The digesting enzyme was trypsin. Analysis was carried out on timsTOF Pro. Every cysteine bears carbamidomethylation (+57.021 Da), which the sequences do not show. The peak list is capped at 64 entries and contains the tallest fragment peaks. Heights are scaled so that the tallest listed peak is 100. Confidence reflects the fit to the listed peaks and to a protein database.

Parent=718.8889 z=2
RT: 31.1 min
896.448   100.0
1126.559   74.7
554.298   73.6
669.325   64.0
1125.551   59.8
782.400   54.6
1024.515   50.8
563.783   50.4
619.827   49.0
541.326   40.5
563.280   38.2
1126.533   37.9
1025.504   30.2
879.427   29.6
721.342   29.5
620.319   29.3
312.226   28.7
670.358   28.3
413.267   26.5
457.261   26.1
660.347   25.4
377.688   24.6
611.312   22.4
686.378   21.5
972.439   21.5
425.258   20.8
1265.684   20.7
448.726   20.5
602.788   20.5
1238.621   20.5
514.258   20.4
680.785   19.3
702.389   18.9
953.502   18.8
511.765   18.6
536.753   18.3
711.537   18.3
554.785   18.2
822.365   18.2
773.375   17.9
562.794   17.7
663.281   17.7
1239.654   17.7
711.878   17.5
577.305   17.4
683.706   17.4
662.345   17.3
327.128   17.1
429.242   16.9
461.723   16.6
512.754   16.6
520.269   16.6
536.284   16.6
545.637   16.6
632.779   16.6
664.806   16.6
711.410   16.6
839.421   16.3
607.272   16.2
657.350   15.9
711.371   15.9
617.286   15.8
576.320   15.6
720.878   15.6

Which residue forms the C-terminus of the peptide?
R (arginine).

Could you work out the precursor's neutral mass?
1435.763 Da, i.e. (m/z − 1.00728) × 2.

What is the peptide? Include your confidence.
VVITQNIDELHR
Chance of being right: 0.99

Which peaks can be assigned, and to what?
425.258 y3; 554.298 y4; 669.325 y5; 782.400 y6; 896.448 y7; 448.726 y7++; 1024.515 y8; 512.754 y8++; 1125.551 y9; 563.280 y9++; 1238.621 y10; 619.827 y10++; 312.226 b3; 413.267 b4; 541.326 b5; 536.284 y4-H2O; 879.427 y7-NH3; 611.312 y10-NH3++; 660.347 y11-H2O++; 563.783 y9++ M+1; 1126.559 y9 M+1